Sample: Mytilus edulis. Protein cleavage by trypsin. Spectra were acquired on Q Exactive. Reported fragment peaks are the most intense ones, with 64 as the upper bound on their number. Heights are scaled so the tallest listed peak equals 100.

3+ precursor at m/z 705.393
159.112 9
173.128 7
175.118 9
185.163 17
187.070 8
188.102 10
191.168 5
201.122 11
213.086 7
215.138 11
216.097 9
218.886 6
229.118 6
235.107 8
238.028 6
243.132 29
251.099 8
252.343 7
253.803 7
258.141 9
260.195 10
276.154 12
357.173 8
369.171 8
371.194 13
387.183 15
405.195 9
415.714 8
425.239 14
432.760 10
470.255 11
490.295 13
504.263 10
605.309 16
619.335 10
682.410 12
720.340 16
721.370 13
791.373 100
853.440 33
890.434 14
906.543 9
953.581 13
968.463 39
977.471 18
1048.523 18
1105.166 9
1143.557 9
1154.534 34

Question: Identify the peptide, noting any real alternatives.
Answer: LVLEQVVTALASVADTVEEK
Conf.: confident
Other contenders: nothing close

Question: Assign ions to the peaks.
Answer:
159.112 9 ?
173.128 7 int(VT-CO)
175.118 9 ?
185.163 17 a2+
187.070 8 int(AD)
188.102 10 ?
191.168 5 ?
201.122 11 int(VT)
213.086 7 ?
215.138 11 int(LE-CO)
216.097 9 ?
218.886 6 ?
229.118 6 int(VE)
235.107 8 ?
238.028 6 ?
243.132 29 int(LE)
251.099 8 ?
252.343 7 ?
253.803 7 ?
258.141 9 y2-H2O+
260.195 10 ?
276.154 12 y2+
357.173 8 int(EQV)
369.171 8 ?
371.194 13 ?
387.183 15 y3-H2O+
405.195 9 y3+
415.714 8 ?
425.239 14 ?
432.760 10 ?
470.255 11 int(VLEQ)
490.295 13 ?
504.263 10 y4+
605.309 16 y5+
619.335 10 ?
682.410 12 b6+
720.340 16 y6+
721.370 13 ?
791.373 100 y7+
853.440 33 ?
890.434 14 y8+
906.543 9 ?
953.581 13 ?
968.463 39 ?
977.471 18 y9+
1048.523 18 y10+
1105.166 9 ?
1143.557 9 ?
1154.534 34 ?

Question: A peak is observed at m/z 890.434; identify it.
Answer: The m/z 890.434 peak is y8+, meaning the last 8 residues (VADTVEEK), charge 1+.

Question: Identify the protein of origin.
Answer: IPO5 (MEDL_68270, A0A8S3VRB9), residues 504 to 523.

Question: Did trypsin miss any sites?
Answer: There are none.